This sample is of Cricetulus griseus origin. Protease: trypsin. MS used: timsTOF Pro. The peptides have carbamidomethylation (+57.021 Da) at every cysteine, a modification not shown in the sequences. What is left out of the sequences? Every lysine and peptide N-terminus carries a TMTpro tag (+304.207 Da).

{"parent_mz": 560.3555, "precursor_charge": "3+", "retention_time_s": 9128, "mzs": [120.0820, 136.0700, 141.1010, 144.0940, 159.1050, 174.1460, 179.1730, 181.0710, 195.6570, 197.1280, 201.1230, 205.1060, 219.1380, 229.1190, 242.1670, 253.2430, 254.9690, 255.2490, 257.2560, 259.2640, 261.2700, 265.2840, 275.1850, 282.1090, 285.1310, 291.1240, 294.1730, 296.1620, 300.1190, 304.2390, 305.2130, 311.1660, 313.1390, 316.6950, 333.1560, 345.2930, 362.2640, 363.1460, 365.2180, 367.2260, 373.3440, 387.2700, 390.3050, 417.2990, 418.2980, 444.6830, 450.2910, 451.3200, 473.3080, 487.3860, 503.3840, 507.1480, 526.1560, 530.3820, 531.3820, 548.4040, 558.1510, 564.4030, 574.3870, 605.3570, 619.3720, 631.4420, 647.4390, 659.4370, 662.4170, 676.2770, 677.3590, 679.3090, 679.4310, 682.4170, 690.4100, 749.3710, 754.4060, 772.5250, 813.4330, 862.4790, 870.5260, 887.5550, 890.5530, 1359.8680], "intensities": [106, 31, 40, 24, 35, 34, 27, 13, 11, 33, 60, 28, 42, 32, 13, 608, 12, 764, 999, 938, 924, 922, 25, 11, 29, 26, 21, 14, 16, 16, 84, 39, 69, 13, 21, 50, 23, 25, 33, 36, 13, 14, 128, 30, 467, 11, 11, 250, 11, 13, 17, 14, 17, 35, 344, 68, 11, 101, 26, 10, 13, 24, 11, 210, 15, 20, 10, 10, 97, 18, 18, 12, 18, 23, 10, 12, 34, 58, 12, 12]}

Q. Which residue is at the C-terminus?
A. Lysine (K).

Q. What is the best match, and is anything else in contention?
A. IIQLDLDLK (prob. 0.99)

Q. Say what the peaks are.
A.
intact tag 305.21
a1 390.31
b1 418.30
y1 451.32
a2 503.38
b2 531.38
y2 564.40
a3 631.44
b3 659.44
y3 679.43
b4 772.53
b5-NH3 870.53
b5 887.56

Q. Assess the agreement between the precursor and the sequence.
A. The theoretical m/z is 560.3581, which gives an error of -4.7 ppm.

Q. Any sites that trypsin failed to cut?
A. Zero missed sites.

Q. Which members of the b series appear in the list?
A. b1, b2, b3, b4 and b5.